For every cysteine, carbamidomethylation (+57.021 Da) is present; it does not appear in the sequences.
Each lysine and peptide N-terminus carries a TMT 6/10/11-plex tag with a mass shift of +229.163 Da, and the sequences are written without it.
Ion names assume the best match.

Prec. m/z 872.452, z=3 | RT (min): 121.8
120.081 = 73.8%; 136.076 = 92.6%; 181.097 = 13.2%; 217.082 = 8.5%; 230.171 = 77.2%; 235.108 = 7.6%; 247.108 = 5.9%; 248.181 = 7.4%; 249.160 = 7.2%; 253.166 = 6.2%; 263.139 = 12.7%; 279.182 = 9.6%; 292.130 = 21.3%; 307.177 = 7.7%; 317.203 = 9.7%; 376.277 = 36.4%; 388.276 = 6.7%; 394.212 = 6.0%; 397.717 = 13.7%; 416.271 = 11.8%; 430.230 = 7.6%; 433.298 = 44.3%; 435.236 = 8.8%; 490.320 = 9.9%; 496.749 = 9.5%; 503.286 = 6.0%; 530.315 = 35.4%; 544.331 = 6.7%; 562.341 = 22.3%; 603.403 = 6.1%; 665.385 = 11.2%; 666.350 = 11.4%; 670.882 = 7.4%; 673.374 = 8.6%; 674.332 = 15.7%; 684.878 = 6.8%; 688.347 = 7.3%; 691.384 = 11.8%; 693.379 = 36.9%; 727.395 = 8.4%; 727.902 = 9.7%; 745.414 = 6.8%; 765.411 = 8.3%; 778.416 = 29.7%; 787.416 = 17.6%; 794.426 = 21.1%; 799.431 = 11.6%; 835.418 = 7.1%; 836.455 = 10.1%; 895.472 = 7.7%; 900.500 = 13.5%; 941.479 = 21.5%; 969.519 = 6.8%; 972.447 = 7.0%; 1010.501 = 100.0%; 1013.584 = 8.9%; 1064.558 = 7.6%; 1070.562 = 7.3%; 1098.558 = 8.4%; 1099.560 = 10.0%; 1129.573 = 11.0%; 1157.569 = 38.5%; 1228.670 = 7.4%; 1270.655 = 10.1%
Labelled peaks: 376.277 [y1 +K] | 433.298 [y2 +G] | 562.341 [y3 +E] | 691.384 [y4 +E] | 778.416 [y5 +S] | 941.479 [y6 +Y] | 317.203 [b1 +S] | 416.271 [b2 +V] | 530.315 [b3 +N] | 693.379 [b4 +Y] | 794.426 [b5 +T] | 895.472 [b6 +T] | 1010.501 [b7 +D] | 1157.569 [b8 +F] | 1270.655 [b9 +I] | 544.331 [y3-H2O] | 673.374 [y4-H2O] | 388.276 [a2] | 665.385 [a4] | 1129.573 [a8] | 217.082 [internal TD] | 292.130 [internal YQ] | 120.081 [immonium F] | 136.076 [immonium Y] | 230.171 [tag ion]
Proposed peptides:
1. SVNYTTDFIYQLYSEEGK [99%]
Mods: only the fixed ones
Elemental formula: C114[13C]8H181N23[15N]2O38
Share of listed intensity explained: 68%
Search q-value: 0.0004
Observed mass: 2614.334 Da
Specificity: one end was not made by the enzyme

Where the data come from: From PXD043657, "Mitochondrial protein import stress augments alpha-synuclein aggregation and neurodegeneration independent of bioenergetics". In terms of species, the sample is from Mus musculus. Experimental condition: material: spinal cord, Triton X-100 insoluble fraction; extract: 0.5% Triton X-100 insoluble fraction. The protease used was trypsin. Recorded on Orbitrap Fusion Lumos.